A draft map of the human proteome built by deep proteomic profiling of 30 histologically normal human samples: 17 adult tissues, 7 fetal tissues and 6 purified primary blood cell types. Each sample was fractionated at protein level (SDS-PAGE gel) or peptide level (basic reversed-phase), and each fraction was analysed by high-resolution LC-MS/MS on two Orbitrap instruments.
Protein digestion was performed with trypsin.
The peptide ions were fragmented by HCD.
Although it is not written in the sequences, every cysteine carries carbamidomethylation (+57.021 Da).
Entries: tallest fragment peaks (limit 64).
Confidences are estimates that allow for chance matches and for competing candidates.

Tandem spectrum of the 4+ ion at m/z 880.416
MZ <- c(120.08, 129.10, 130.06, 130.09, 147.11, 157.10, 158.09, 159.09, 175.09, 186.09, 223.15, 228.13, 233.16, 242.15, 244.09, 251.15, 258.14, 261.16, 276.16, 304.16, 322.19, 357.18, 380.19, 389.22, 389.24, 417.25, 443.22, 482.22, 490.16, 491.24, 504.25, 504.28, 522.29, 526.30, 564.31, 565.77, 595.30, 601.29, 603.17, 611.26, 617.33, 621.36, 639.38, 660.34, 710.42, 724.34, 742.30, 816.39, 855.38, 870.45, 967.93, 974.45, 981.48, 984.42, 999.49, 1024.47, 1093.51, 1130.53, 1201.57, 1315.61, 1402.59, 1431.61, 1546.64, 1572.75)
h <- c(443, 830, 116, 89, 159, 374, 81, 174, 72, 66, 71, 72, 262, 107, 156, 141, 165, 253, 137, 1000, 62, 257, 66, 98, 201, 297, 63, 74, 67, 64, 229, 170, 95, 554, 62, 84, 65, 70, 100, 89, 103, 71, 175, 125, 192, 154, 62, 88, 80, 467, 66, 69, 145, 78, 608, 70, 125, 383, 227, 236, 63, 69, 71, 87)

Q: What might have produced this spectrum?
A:
- (carb)-IFLQDIKKPDCDDWESGLNAMECALHLEK 99%

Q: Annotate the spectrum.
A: {"120.08": "F immonium", "129.10": "a1", "130.09": "y1-NH3", "147.11": "y1", "157.10": "b1", "158.09": "NA-CO internal", "159.09": "W immonium", "186.09": "NA internal", "223.15": "LH-CO internal", "228.13": "LN internal", "233.16": "FL-CO internal", "242.15": "LQ internal", "244.09": "QD internal", "251.15": "LH internal", "258.14": "y2-H2O", "261.16": "FL internal", "276.16": "y2", "304.16": "b2", "322.19": "ALH internal", "357.18": "LQD internal", "380.19": "HLE internal", "389.22": "FLQ internal", "389.24": "y3", "417.25": "b3", "482.22": "CALH internal", "491.24": "y8-H2O 2+", "504.25": "FLQD internal", "526.30": "y4", "565.77": "y9 2+", "601.29": "y10 2+", "603.17": "PDCDD internal", "639.38": "y5", "660.34": "b5", "710.42": "y6", "816.39": "b13 2+", "870.45": "y7", "981.48": "y8-H2O", "999.49": "y8", "1093.51": "b18-H2O 2+", "1130.53": "y9", "1201.57": "y10", "1315.61": "y11", "1572.75": "y14"}

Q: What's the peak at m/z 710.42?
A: What appears at m/z 710.42 is y6, namely the last 6 residues (ALHLEK), charge 1+.